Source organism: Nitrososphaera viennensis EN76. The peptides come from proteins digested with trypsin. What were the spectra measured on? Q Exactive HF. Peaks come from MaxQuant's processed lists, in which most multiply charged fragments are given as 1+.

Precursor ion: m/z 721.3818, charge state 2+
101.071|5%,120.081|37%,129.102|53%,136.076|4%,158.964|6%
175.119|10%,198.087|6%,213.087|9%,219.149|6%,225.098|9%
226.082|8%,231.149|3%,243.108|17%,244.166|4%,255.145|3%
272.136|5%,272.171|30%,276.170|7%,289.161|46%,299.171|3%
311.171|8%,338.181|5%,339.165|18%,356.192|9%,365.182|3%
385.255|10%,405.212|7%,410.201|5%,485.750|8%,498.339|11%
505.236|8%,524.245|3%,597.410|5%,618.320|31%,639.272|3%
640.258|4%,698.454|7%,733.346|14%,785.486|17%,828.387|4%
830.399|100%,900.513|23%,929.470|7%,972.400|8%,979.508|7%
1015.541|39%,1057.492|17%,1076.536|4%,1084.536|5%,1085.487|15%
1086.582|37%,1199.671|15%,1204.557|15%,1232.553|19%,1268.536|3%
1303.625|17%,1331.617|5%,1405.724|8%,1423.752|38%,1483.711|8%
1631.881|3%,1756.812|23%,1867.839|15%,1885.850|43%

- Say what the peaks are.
  1015.541: y9; 1086.582: y10; 272.171: y2; 900.513: y8; 339.165: b3-NH3; 243.108: b2; 785.486: y7; 1199.671: y11; 498.339: y4; 385.255: y3; 175.119: y1; 356.192: b3; 225.098: b2-H2O; 226.082: b2-NH3; 698.454: y6; 597.410: y5; 338.181: b3-H2O; 101.071: a1; 410.201: b4-NH3; 640.258: b6-NH3; 524.245: b5-H2O; 639.272: b6-H2O; 299.171: int NLA; 255.145: y2-NH3

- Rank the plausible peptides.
  QNLADDSTVLIPR
Estimated probability: 0.90

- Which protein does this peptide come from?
  ABC-1 domain-containing protein (NVIE_027970, A0A060HKN0), residues 236 to 248.

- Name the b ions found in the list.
  b2 and b3.

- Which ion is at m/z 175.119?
  The ion y1 accounts for m/z 175.119: the last residue (R), charge 1+.

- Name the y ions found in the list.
  y1, y2, y3, y4, y5, y6, y7, y8, y9, y10 and y11.